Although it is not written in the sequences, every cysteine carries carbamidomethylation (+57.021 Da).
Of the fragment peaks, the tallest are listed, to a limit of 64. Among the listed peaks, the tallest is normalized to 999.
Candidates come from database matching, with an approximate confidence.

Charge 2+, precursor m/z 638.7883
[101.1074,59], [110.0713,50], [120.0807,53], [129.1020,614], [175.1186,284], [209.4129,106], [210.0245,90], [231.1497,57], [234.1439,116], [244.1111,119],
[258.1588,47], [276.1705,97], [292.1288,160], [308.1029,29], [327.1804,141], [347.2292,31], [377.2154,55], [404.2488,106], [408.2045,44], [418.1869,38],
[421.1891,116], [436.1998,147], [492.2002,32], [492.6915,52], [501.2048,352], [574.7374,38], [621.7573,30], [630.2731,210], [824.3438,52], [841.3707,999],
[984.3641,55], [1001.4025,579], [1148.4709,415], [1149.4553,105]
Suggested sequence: KFCPNCGTHR
Match confidence: firm
Chemical formula: C52H81N19O15S2 | Monoisotopic mass: 1275.5601 Da | Error: +1.5 ppm | Intensity explained: 67% | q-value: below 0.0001 | Protein: Large ribosomal subunit protein bL33 (rpmG, A0A9R0NR43) | Organism: Amycolatopsis mediterranei | Order not shown by the fragments: P4-N5, C6-H9
Ions assigned: y1 = 175.1186; y5 = 630.2731; y7 = 841.3707; y7²⁺ = 421.1891; y8 = 1001.4025; y8²⁺ = 501.2048; y9 = 1148.4709; y9²⁺ = 574.7374; b2 = 276.1705; b3 = 436.1998; y7-NH3 = 824.3438; y8-H2O²⁺ = 492.2002; y8-NH3²⁺ = 492.6915; b2-H2O = 258.1588; b3-H2O = 418.1869; a1 = 101.1074; a3 = 408.2045; int FC = 308.1029; imm(H) = 110.0713; imm(F) = 120.0807

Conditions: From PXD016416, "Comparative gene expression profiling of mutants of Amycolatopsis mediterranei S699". Material from Amycolatopsis mediterranei S699 was analysed. The sample: material: cells. Proteins were digested with trypsin. Analysis was carried out on Q Exactive.